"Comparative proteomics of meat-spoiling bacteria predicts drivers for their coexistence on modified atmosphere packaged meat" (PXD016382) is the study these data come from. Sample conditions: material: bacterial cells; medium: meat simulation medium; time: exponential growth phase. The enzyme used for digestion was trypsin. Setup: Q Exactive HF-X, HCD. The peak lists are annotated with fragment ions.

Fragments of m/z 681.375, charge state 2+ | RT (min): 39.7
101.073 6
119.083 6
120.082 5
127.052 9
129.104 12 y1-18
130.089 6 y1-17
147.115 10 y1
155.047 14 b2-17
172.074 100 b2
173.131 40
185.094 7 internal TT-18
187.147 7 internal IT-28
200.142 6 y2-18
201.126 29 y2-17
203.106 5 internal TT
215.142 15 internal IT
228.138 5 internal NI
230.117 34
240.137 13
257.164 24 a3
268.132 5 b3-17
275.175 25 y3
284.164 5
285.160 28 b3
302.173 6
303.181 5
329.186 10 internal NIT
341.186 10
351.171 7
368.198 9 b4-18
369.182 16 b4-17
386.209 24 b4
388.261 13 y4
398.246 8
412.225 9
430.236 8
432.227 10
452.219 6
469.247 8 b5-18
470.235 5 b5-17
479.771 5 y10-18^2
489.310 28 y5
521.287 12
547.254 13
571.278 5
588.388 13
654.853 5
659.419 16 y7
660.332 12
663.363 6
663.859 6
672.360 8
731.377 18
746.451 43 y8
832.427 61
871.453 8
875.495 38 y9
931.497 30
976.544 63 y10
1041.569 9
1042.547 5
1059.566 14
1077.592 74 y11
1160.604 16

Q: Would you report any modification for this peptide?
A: No, none.

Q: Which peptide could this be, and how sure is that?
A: GNITTESAVTIGAK
Probability correct: 0.99
Further peaks fit a co-eluting peptide: TVTQVTALDEAGR (2+, m/z 680.87): b3 302.173, y3 303.181, b4 430.236, y4 432.227, y5 547.254, y7 731.377, y8 832.427, y9 931.497, y11 1160.604